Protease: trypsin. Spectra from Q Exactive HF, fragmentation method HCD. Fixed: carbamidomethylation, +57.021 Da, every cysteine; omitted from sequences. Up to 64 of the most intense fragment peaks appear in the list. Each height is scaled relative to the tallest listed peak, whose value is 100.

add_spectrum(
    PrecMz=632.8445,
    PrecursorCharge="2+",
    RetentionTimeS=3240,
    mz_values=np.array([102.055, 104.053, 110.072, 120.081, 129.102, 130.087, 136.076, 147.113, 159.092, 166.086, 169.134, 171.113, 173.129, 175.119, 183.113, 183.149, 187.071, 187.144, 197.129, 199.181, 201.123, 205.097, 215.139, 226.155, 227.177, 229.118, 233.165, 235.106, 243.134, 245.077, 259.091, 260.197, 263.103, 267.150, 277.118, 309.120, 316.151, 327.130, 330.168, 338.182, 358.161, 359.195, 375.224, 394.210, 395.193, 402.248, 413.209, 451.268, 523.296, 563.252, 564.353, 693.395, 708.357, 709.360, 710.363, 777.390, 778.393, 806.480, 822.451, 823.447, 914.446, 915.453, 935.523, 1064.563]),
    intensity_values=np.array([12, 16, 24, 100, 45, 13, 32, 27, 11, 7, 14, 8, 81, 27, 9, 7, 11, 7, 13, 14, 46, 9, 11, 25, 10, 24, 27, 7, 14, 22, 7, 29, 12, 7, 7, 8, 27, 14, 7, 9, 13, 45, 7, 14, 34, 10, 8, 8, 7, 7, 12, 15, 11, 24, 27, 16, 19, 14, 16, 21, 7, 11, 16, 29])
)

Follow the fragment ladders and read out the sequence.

The precursor, m/z 632.8445 with charge state 2+, has neutral mass 1263.674 Da.

For the y series, read from the C-terminus and start from water plus a proton (19.018):
y1 175.119: +156.101 = R
y2 338.182: +163.063 = Y
y3 451.268: +113.086 = L/I
y4 564.353: +113.085 = L/I
y5 693.395: +129.042 = E
y6 806.480: +113.085 = L/I
y7 935.523: +129.043 = E
y8 1064.563: +129.040 = E
From the final y ion to the full peptide (MH+): 200.12 = tentatively L/I + S, or T + V, order unknown

Start at 1.007 (a proton) and follow the b series from the N-terminus:
b2 201.123: +200.116 = tentatively L/I + S, or T + V, order unknown
b3 330.168: +129.045 = E

Result: <gap 200.116>EELELLYR, incomplete where a mass is shown. I and L are not distinguished.

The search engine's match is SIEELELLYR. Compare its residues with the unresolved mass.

Gap 200.116 -> SI (200.116)
Calculated mass 1263.671 Da; observed 1263.674 Da.

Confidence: confident
Annotated peaks: 173.13 = a2, 201.12 = b2, 136.08 = immonium Y, 1064.56 = y8, 175.12 = y1, 935.52 = y7, 693.40 = y5, 806.48 = y6, 564.35 = y4, 102.06 = immonium E, 338.18 = y2, 183.11 = b2-H2O, 451.27 = y3, 330.17 = b3